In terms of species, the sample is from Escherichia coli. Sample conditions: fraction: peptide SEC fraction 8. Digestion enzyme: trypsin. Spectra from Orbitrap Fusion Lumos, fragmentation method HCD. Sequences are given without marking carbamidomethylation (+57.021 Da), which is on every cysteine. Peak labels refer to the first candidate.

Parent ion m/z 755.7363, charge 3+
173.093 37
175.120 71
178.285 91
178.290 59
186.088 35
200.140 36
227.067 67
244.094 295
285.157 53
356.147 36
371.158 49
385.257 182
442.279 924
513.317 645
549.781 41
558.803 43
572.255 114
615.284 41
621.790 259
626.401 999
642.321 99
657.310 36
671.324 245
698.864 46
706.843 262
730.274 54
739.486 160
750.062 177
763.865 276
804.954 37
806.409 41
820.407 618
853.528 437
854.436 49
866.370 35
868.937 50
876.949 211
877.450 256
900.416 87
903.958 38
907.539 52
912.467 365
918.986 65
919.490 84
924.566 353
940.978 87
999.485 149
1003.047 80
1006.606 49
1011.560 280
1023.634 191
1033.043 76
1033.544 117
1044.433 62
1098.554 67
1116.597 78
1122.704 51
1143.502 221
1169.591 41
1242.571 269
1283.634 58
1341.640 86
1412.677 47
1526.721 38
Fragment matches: 175.120 y1 +R, 385.257 y3 +PL, 442.279 y4 +G, 513.317 y5 +A, 626.401 y6 +L, 739.486 y7 +I, 853.528 y8 +N, 924.566 y9 +A, 1023.634 y10 +V, 1122.704 y11 +V, 1011.560 y19++, 244.094 b2 +DQ, 730.274 b6, 1044.433 b9 +KAD, 1143.502 b10 +V, 572.255 b10++, 1242.571 b11 +V, 621.790 b11++, 1341.640 b12 +V, 671.324 b12++, 1412.677 b13 +A, 706.843 b13++, 1526.721 b14 +N, 763.865 b14++, 820.407 b15++ +I, 876.949 b16++ +L, 912.467 b17++ +A, 940.978 b18++ +G, 907.539 y9-NH3, 1006.606 y10-NH3, 1003.047 y19-NH3++, 227.067 b2-NH3, 903.958 b17-NH3++, 750.062 parent-NH3+++, 186.088 AN internal, 200.140 KA internal, 285.157 VAN internal, 356.147 PEE internal, 615.284 PEEMK internal, 877.450 b16++ isotope
Interpretation: DQPEEMKADVVVANILAGPLR
Conf.: 99%
Modified residues: none | Molecular formula: C98H165N27O32S | Theoretical neutral mass: 2264.1835 Da | Mass error: +1.6 ppm | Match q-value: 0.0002 | Order not fixed by the main ion series: D1-Q2, P3-M6, K7-D9, P19-L20